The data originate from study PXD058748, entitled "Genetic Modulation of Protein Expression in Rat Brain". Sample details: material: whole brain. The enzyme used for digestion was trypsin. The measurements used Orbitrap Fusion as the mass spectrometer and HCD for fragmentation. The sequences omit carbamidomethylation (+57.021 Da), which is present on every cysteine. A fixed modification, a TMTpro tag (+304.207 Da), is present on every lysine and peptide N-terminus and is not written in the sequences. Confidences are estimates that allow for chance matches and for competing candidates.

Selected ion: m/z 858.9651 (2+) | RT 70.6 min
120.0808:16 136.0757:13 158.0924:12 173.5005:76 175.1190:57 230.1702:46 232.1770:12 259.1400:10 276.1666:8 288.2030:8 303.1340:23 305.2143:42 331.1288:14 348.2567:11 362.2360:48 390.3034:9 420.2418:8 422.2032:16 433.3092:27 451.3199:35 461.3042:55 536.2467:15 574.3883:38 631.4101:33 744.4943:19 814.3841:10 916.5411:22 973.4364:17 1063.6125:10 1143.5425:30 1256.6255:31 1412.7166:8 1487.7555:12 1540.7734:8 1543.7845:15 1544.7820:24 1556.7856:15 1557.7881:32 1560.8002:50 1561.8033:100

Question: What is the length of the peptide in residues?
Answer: It has 13 residues.

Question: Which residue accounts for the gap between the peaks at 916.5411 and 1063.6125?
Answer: A difference of 147.0714 is observed; it matches phenylalanine (F), residue mass 147.0684.

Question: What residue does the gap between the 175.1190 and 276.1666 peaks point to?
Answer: The gap equals 101.0476 and corresponds to threonine (T), which has a residue mass of 101.0477.

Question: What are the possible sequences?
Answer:
* GVLGIDGFTNYTR [99%]

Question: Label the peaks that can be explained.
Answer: 175.1190: y1, 276.1666: y2, 973.4364: y8, 1143.5425: y10, 1256.6255: y11, 362.2360: b1, 461.3042: b2, 574.3883: b3, 631.4101: b4, 744.4943: b5, 916.5411: b7, 1063.6125: b8, 158.0924: y1-NH3, 259.1400: y2-NH3, 422.2032: y3-NH3, 536.2467: y4-NH3, 433.3092: a2, 120.0808: imm. F, 136.0757: imm. Y, 305.2143: whole tag

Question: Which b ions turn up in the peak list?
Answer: b1, b2, b3, b4, b5, b7 and b8.

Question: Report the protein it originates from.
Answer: Phosphoinositide phospholipase C (Plch2, A0A8I6GLE1), residues 441 to 453.